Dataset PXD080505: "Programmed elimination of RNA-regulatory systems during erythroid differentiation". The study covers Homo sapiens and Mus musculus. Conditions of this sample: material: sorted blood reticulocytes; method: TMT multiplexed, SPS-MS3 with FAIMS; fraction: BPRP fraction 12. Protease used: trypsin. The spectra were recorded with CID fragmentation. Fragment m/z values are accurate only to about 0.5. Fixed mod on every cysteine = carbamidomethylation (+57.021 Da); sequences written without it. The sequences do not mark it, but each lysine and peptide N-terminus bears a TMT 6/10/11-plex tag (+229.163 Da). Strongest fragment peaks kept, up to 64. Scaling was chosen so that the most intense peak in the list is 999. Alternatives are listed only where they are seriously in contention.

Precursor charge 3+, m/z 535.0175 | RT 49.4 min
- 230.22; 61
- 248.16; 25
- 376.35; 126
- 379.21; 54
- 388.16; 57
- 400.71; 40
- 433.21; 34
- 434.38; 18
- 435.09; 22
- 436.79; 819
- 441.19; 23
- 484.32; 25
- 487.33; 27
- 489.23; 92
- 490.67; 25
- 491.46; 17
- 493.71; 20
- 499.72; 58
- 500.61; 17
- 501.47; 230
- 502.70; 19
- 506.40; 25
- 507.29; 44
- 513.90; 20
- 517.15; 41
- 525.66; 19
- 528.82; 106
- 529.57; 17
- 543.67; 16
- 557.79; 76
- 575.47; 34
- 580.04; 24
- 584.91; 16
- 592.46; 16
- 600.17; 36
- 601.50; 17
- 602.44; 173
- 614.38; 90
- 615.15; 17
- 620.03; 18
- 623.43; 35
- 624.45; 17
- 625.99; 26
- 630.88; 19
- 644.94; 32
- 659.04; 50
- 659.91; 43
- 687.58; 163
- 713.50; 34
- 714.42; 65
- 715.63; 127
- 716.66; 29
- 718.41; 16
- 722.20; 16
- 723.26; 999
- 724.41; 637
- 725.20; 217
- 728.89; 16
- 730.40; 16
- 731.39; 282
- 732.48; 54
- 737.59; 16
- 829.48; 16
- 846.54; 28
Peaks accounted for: 376.35 = y1+ +K; 489.23 = y2+ +L; 731.39 = y4+ +EL; 846.54 = y5+ +D; 659.04 = y7++ +LK; 436.79 = b4++; 501.47 = b5++ +E; 614.38 = b7++ +LL; 602.44 = y3+ or y6++; 732.48 = y4+ M+1
Top candidate: GLKDELLK, probability 99%
PTMs: only the fixed ones
Chemical formula: C65[13C]12H134N13[15N]3O19
Monoisotopic mass: 1602.0325 Da
Mass error: -1.1 ppm
Residues the ladder does not order: L2-K3